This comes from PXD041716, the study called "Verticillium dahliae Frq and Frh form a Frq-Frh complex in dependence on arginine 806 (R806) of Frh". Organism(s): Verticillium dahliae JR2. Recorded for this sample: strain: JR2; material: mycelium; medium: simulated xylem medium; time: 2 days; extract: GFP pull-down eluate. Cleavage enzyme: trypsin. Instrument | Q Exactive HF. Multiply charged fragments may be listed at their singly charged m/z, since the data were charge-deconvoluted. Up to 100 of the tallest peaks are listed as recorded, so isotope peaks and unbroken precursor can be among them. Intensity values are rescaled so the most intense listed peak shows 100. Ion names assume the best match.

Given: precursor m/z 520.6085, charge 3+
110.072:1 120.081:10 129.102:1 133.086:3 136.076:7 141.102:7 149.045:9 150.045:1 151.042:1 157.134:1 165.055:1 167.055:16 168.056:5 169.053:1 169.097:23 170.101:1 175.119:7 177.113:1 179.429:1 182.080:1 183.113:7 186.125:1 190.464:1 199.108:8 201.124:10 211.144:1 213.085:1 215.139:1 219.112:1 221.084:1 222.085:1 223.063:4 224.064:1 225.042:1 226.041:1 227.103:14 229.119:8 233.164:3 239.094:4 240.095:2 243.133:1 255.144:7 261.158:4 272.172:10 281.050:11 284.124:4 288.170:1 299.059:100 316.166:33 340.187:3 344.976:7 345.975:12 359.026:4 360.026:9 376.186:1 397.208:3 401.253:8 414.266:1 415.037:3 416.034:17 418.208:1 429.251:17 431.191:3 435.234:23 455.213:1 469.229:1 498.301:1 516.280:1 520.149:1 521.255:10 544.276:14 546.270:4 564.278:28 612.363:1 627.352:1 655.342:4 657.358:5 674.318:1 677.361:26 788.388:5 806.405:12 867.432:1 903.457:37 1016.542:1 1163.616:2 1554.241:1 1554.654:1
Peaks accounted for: 120.081 is Imm-F; 136.076 is Imm-Y; 175.119 is y1; 201.124 is a2; 229.119 is b2; 255.144 is y2-NH3; 272.172 is y2; 284.124 is internal DPA; 316.166 is internal PAF; 340.187 is internal LPE; 397.208 is b4; 418.208 is y3-NH3; 429.251 is internal PAFL; 431.191 is internal DPAF; 435.234 is y3; 469.229 is internal PEIE; 516.280 is a5; 544.276 is b5; 546.270 is y4-H2O; 564.278 is y4; 655.342 is internal PAFLPE; 657.358 is b6; 677.361 is y5; 788.388 is y6-H2O; 806.405 is y6; 903.457 is y7; 1016.542 is y8; 1163.616 is y9
Proposed sequence: LDPAFLPEIEYPR
Assignment confidence: near certain
Modifications: none | Mass error: +0.3 ppm | Share of listed intensity explained: 47% | Cleavages seen: 10 of 12 | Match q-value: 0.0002 | Precursor neutral mass: 1558.804 Da